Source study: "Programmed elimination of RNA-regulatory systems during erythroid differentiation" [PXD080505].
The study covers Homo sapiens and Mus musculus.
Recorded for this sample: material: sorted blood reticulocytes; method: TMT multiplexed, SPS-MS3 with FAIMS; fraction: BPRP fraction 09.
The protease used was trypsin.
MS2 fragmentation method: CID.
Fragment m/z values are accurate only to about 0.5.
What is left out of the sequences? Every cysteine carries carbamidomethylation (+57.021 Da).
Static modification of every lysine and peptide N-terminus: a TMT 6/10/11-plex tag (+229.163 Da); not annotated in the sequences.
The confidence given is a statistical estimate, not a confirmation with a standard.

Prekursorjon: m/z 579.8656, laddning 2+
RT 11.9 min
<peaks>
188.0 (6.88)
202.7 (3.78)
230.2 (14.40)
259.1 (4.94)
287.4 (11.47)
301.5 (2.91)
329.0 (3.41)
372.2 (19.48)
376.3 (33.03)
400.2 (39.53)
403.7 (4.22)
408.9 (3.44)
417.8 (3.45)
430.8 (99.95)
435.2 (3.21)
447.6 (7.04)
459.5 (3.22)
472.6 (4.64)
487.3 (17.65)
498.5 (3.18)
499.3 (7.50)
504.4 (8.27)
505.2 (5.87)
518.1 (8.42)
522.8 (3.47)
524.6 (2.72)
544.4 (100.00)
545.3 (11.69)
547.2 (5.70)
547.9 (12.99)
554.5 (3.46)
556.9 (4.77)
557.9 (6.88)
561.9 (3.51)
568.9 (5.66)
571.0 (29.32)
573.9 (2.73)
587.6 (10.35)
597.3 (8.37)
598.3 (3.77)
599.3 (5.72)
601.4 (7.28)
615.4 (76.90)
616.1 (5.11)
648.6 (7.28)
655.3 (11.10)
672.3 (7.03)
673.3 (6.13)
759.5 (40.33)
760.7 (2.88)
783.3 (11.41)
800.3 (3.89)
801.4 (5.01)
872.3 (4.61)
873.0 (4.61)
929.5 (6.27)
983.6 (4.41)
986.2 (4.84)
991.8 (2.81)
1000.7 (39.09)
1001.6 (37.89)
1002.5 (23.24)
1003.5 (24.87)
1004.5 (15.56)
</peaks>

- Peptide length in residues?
  Residue count: 7.

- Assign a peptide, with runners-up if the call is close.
  GLSQPAK
Reliability: firm, 99%
Could also be: none found

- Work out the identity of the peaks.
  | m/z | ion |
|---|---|
| 259.1 | a1 |
| 287.4 | b1 |
| 372.2 | a2 |
| 376.3 | y1 |
| 400.2 | b2 |
| 487.3 | b3 |
| 544.4 | y3 |
| 545.3 | y3 isotope |
| 571.0 | p-H2O++ |
| 597.3 | b4-H2O |
| 615.4 | b4 |
| 655.3 | y4-NH3 |
| 759.5 | y5 |
| 760.7 | y5 isotope |
| 783.3 | b6 |

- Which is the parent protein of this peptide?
  MICAL-like protein 2 (Micall2, Q3TN34, Mus musculus), residues 134 to 140.